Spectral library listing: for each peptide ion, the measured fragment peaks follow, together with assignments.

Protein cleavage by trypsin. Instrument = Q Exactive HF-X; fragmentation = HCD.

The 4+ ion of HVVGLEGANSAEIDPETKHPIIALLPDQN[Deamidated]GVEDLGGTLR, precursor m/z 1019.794
110.073 ... 15 "immonium H"
120.083 ... 9
133.088 ... 25
177.115 ... 10
209.143 ... 34 "a2"
237.138 ... 57 "b2"
318.197 ... 8 "b3-H2O"
336.207 ... 13 "b3"
341.150 ... 16 "internal-PDQ"
430.236 ... 27 "b9-H2O++"
456.180 ... 9 "internal-PDQN[Deamidated]"
473.747 ... 9 "b10-H2O++"
478.271 ... 31
482.750 ... 8 "b10++"
503.271 ... 9
503.303 ... 11 "y5"
506.312 ... 9 "b5"
509.267 ... 10 "b11-H2O++"
550.834 ... 10
582.793 ... 11 "b12++"
606.332 ... 17
607.361 ... 10 "a6"
616.383 ... 17 "y6"
630.323 ... 8 "y12++"
635.360 ... 13 "b6"
723.056 ... 9
727.854 ... 15 "y14-NH3++"
731.415 ... 13 "y7"
732.394 ... 15 "b21+++"
736.366 ... 100 "y14++"
763.423 ... 9 "b8"
770.081 ... 16 "b22+++"
792.909 ... 12 "y15++"
793.414 ... 15 "y15++ isotope"
793.759 ... 46 "b23+++"
802.458 ... 25
822.130 ... 8
831.457 ... 34 "b24+++"
860.462 ... 25 "y8"
869.485 ... 16
950.497 ... 8
959.525 ... 8 "y9"
983.999 ... 8 "b19-H2O++"
988.075 ... 19
998.492 ... 11
1016.553 ... 26 "y10"
1021.579 ... 26
1035.540 ... 9 "b11"
1063.582 ... 8
1072.545 ... 8
1100.665 ... 9
1131.581 ... 30 "y11"
1164.581 ... 17 "b12"
1190.632 ... 8
1213.751 ... 21
1215.714 ... 9
1242.614 ... 8 "y12-NH3"
1246.685 ... 15 "b24++"
1259.639 ... 10 "y12"
1303.231 ... 32 "b25++"
1328.781 ... 9
1392.692 ... 21 "b14"
1423.796 ... 22
1471.723 ... 86 "y14"
Reliability: very high, 99%